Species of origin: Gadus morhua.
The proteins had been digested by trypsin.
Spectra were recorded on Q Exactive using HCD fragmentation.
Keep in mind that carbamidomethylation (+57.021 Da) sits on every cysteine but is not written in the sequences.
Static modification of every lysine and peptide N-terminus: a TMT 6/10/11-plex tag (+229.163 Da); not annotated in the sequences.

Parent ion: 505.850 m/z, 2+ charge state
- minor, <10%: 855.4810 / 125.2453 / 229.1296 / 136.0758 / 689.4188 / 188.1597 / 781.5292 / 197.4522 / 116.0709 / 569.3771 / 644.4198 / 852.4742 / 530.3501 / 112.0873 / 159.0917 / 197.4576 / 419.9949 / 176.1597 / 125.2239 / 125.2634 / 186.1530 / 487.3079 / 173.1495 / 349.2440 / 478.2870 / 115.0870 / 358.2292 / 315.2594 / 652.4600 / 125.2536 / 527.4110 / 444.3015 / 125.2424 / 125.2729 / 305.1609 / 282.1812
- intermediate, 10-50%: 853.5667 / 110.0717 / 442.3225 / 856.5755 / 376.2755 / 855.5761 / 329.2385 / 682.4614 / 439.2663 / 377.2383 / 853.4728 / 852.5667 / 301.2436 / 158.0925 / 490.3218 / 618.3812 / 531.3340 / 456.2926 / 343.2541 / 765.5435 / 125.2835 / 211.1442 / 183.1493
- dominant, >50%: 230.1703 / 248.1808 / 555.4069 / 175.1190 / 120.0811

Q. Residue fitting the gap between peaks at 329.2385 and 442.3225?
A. That is a gap of 113.0840, so it matches leucine or isoleucine (L/I) (residue mass 113.0841).

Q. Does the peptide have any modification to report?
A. Nope.

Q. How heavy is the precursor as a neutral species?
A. The calculation (m/z − 1.00728) × 2 returns 1009.685 Da.

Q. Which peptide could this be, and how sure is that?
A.
* VLLPLAR (confidence 99%)

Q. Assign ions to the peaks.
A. y1 (175.1190), y4 (456.2926), y5 (569.3771), y6 (682.4614), b1 (329.2385), b2 (442.3225), b3 (555.4069), b4 (652.4600), b5 (765.5435), y1-NH3 (158.0925), y2-NH3 (229.1296), y4-NH3 (439.2663), a1 (301.2436), a3 (527.4110), internal PLA (282.1812), R-NH3 immonium (112.0873), tag ion (230.1703)